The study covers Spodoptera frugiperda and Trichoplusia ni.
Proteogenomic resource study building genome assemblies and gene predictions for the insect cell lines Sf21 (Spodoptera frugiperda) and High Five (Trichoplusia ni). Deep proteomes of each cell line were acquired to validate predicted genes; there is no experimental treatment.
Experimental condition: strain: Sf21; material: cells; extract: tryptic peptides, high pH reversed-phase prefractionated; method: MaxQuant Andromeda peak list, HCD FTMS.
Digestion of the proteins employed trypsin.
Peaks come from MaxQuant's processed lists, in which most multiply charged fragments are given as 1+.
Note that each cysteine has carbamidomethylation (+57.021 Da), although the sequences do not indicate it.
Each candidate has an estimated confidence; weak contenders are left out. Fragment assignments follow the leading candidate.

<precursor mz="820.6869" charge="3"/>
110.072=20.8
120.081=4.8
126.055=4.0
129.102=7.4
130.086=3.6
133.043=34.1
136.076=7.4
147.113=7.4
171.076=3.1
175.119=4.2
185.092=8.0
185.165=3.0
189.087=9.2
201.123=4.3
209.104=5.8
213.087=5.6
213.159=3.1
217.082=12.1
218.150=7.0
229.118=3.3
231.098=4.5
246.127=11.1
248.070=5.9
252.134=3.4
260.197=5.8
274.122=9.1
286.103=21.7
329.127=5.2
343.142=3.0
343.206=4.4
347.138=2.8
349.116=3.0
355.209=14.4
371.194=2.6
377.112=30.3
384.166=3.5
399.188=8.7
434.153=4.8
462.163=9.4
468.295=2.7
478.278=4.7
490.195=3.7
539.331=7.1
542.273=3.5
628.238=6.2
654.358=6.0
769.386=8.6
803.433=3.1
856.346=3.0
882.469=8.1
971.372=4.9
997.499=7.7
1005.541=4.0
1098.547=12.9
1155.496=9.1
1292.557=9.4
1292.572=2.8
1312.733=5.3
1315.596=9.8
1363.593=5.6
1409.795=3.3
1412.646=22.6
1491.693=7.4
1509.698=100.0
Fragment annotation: {"147.113": "y1", "218.150": "y2", "355.209": "y3", "468.295": "y4", "539.331": "y5", "654.358": "y6", "769.386": "y7", "882.469": "y8", "997.499": "y9", "1098.547": "y10", "1315.596": "y12", "1412.646": "y13", "1509.698": "y14", "217.082": "b2", "377.112": "b3", "490.195": "b4", "129.102": "y1-18", "130.086": "y1-17", "201.123": "y2-17", "1491.693": "y14-18", "189.087": "a2", "349.116": "a3", "185.092": "internal DP-28", "209.104": "internal HA", "213.087": "internal DP", "229.118": "internal DI", "246.127": "internal CI-28", "248.070": "internal CS", "252.134": "internal PPG", "274.122": "internal CI", "329.127": "internal CSV-18", "347.138": "internal CSV", "399.188": "internal SVDP", "434.153": "internal CIC", "462.163": "internal CSVD", "628.238": "internal PPGCTD", "110.072": "H immonium", "133.043": "C(cam) immonium"}
Proposed peptide: SECICSVDPPGCTDIDDALHAK
Est. probability: 99%
Chemical formula: C99H158N28O39S3
Matched intensity: 77%
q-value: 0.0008
Residues whose order the peaks leave open: S1-E2, C5-D8, G11-C12